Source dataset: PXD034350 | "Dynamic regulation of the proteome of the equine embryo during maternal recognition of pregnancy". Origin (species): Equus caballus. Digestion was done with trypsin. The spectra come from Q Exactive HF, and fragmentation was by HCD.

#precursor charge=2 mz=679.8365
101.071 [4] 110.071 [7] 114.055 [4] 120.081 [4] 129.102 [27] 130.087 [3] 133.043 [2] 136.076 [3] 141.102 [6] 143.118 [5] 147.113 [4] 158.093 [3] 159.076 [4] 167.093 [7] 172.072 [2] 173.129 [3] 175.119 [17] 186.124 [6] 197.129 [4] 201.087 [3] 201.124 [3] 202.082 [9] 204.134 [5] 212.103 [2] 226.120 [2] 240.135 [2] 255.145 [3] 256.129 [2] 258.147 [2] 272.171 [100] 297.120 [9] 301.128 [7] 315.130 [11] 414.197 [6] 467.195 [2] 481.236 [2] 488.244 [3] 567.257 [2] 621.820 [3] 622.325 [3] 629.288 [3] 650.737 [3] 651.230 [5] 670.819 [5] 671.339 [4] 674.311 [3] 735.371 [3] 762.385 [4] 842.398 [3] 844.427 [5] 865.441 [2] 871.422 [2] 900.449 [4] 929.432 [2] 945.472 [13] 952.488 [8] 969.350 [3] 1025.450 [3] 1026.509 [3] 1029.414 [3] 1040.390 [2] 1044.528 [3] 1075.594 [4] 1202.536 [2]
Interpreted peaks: y1+ = 147.113 | y2+ = 204.134 | y8+ = 844.427 | y9+ = 945.472 | b1+ = 172.072 | b3+ = 414.197 | y1-H2O+ = 129.102 | y1-NH3+ = 130.087 | y2-H2O+ = 186.124 | imm. H = 110.071
Peptide: (+57.02)-NEITKSSHNSGK [40%]
Precursor neutral mass: 1357.658 Da